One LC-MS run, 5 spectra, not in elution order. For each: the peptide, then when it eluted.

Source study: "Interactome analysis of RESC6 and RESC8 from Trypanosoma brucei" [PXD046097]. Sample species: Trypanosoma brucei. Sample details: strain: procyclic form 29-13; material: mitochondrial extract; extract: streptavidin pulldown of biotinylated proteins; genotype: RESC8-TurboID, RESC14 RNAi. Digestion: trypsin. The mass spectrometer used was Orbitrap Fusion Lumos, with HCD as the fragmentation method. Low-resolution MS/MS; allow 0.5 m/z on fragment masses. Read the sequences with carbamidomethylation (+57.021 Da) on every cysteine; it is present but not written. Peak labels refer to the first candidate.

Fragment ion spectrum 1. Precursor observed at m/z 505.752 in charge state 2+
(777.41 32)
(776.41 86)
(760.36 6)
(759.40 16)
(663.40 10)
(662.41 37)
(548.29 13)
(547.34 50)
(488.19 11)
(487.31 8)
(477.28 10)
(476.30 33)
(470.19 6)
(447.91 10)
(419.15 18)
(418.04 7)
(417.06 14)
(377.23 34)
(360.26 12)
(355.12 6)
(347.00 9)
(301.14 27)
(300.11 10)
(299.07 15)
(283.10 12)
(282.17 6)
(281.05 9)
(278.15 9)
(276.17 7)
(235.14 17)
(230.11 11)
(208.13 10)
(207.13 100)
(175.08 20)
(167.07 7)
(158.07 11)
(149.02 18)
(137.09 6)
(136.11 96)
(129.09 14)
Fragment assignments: y1 +R (175.08) | y2 +T (276.17) | y3 +T (377.23) | y4 +V (476.30) | y5 +A (547.34) | y6 +D (662.41) | y7 +N (776.41) | y8^2+ +Y (470.19) | b2 +AY (235.14) | y1-NH3 (158.07) | y3-NH3 (360.26) | y7-NH3 (759.40) | a2 (207.13) | immonium Y (136.11) | y4 isotope (477.28) | y5 isotope (548.29) | y6 isotope (663.40) | y7-NH3 isotope (760.36) | y7 isotope (777.41)
Leading candidate: AYNDAVTTR
Conf.: 99%
RT (min): 23.1

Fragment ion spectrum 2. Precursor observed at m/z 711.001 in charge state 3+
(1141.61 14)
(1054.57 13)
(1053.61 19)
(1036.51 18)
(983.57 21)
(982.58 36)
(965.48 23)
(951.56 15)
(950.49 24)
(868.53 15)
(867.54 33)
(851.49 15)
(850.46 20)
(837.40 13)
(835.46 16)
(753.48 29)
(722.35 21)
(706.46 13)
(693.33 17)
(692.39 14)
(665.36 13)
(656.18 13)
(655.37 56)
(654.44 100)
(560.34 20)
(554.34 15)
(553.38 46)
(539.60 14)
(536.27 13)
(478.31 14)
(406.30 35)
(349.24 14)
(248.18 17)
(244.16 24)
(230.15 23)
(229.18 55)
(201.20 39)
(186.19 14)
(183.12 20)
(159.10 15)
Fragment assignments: y2 +TK (248.18) | y3 +T (349.24) | y4 +G (406.30) | y5 +F (553.38) | y6 +T (654.44) | y7 +V (753.48) | y8 +N (867.54) | y9 +D (982.58) | y10 +A (1053.61) | b2 +LD (229.18) | b6 (706.46) | b7 +E (835.46) | b8 +D (950.49) | y5-NH3 (536.27) | y9-NH3 (965.48) | a2 (201.20) | y5 isotope (554.34) | y6 isotope (655.37) | y8 isotope (868.53) | b8 isotope (951.56) | y9 isotope (983.57) | y10 isotope (1054.57)
Leading candidate: LDADKYEDQADNVTFGTTK
Conf.: 99%
RT (min): 40.5

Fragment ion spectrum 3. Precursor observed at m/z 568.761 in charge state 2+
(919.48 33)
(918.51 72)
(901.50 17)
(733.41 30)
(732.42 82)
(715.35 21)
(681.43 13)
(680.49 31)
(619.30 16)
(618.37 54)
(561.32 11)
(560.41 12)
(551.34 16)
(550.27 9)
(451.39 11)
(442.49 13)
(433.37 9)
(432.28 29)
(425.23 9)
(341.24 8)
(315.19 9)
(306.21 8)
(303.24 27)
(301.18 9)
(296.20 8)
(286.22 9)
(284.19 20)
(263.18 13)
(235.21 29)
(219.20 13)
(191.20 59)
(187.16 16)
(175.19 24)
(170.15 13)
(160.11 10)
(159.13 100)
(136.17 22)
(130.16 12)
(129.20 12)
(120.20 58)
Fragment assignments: y1 +R (175.19) | y2 +Q (303.24) | y3 +E (432.28) | y4 +E (561.32) | y5 +G (618.37) | y6 +N (732.42) | y7 +W (918.51) | b2 +AF (219.20) | y2-NH3 (286.22) | y6-NH3 (715.35) | y7-NH3 (901.50) | a2 (191.20) | immonium F (120.20) | immonium W (159.13) | y3 isotope (433.37) | y5 isotope (619.30) | y6 isotope (733.41) | y7 isotope (919.48)
Leading candidate: AFWNGEEQR
Conf.: 99%
RT (min): 37.3

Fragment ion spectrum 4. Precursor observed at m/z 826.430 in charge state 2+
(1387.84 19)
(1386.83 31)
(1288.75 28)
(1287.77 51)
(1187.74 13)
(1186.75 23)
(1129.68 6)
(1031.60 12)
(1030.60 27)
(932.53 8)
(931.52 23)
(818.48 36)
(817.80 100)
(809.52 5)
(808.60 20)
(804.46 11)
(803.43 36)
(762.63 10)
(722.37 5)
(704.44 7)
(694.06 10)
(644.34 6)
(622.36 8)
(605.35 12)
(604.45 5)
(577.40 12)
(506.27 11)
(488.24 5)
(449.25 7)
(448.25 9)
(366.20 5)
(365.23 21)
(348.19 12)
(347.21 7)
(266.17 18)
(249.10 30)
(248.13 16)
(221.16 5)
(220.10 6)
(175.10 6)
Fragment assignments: y1 +R (175.10) | y4 +SGE (448.25) | y5 +E (577.40) | y7 +PE (803.43) | y8 +K (931.52) | y9 +V (1030.60) | y10 +V (1129.68) | y11 +G (1186.75) | y12 +T (1287.77) | y12^2+ (644.34) | y13 +V (1386.83) | y13^2+ (694.06) | y14^2+ +H (762.63) | b2 +QH (266.17) | b3 +V (365.23) | b6 +TGV (622.36) | b2-H2O (248.13) | b2-NH3 (249.10) | b3-H2O (347.21) | b3-NH3 (348.19) | b5-NH3 (506.27) | b6-H2O (604.45) | b6-NH3 (605.35) | b7-NH3 (704.44) | parent-H2O^2+ (817.80) | b3 isotope (366.20) | y7 isotope (804.46) | y8 isotope (932.53) | y9 isotope (1031.60) | y11 isotope (1187.74) | y12 isotope (1288.75) | y13 isotope (1387.84)
Leading candidate: QHVTGVVKPEESGER
Conf.: 99%
RT (min): 22.1

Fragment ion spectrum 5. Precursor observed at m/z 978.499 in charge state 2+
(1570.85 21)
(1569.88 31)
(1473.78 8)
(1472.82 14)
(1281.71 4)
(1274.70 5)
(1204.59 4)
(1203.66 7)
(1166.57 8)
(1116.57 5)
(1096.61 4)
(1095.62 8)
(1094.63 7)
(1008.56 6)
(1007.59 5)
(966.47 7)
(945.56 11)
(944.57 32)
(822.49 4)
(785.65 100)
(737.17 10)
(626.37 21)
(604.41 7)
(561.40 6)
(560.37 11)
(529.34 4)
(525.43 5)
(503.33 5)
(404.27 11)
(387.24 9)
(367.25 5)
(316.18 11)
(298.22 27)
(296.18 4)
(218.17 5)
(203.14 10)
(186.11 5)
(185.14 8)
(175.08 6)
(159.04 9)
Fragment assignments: y2 +AK (218.17) | y3 +W (404.27) | y4 +V (503.33) | y5 +T (604.41) | y8 +PQD (944.57) | y10 +GD (1116.57) | y11 +S (1203.66) | y12 +A (1274.70) | y14 +PT (1472.82) | y14^2+ (737.17) | y15 +P (1569.88) | y15^2+ (785.65) | b2 +TT (203.14) | b3 +I (316.18) | b4 +A (387.24) | b2-H2O (185.14) | b3-H2O (298.22) | b9-H2O (822.49) | a2 (175.08) | immonium W (159.04) | y8 isotope (945.56) | y11 isotope (1204.59) | y14 isotope (1473.78) | y15 isotope (1570.85)
Leading candidate: TTIAPPTASGDPQDTVWAK
Conf.: 90%
RT (min): 47.2